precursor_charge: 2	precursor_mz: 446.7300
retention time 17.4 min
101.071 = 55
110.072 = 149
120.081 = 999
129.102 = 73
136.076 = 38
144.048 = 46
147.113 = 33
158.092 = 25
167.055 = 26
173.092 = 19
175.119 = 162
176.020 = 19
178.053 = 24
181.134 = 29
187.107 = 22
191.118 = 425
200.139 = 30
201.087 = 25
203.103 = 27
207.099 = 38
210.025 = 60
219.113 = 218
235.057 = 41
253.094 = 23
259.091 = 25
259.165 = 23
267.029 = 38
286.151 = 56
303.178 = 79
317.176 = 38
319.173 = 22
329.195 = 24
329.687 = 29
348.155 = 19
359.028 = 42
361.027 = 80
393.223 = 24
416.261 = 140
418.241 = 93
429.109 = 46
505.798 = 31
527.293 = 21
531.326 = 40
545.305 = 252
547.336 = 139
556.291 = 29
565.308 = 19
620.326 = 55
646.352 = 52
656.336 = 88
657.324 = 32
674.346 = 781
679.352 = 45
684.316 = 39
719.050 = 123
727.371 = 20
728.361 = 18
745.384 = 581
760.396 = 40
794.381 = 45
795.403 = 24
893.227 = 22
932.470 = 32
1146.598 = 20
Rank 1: FAEEIQR
Estimated confidence: 0.99
Elemental formula: C39H61N11O13 | Precursor mass error: +0.5 ppm | Bond coverage: 6 of 6 | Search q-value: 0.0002 | Measured neutral mass: 891.445 Da | Order not shown by the fragments: none
Ion assignments: 120.08 is immonium F, 674.35 is y5+, 745.38 is y6+, 191.12 is a2+, 545.31 is y4+, 219.11 is b2+, 175.12 is y1+, 416.26 is y3+, 656.34 is y5-H2O+, 303.18 is y2+, 286.15 is y2-NH3+, 101.07 is immonium Q, 657.32 is y5-NH3+, 201.09 is int(AE), 158.09 is y1-NH3+, 259.09 is int(EE), 527.29 is y4-H2O+, 727.37 is y6-H2O+, 348.16 is b3+, 173.09 is int(AE-CO), 728.36 is y6-NH3+

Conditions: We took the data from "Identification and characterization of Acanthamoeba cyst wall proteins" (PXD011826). Origin (species): Acanthamoeba castellanii str. Neff. Recorded for this sample: strain: Neff; material: purified mature cyst walls. Cleaved with trypsin.